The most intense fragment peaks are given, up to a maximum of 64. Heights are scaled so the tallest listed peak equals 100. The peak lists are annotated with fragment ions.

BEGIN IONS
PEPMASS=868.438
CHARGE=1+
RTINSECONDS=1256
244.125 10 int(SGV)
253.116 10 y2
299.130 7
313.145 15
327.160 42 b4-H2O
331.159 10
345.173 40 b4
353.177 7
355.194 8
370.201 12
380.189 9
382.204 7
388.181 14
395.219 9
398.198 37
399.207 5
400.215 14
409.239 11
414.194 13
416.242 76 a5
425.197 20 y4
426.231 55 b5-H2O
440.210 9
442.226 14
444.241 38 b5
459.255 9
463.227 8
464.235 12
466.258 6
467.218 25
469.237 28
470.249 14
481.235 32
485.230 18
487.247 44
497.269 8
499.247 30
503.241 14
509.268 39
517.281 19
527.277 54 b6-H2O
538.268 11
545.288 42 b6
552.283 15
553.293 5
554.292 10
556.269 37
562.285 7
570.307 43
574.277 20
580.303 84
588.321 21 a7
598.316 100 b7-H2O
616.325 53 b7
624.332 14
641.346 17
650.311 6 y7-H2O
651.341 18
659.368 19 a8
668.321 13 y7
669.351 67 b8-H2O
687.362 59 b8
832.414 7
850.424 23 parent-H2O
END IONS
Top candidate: SISGVTAAY
Certainty: 0.99
Competing matches: none found
Mods: none | Formula: C38H61N9O14 | Calculated monoisotopic mass: 867.4338 Da | Matched intensity: 49% | Backbone bonds with an ion: 6 of 8 | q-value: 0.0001 | Species: Homo sapiens | Observed mass: 867.431 Da

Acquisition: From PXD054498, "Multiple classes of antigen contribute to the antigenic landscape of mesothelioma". Sample species: Homo sapiens. Sample conditions: material: pleural effusion cells; clinical group: epithelioid malignant pleural mesothelioma; extract: HLA class I peptides (W6/32 immunoprecipitation). Prep note: protease digestion skipped. The instrument used was Bruker Daltonics timsTOF series.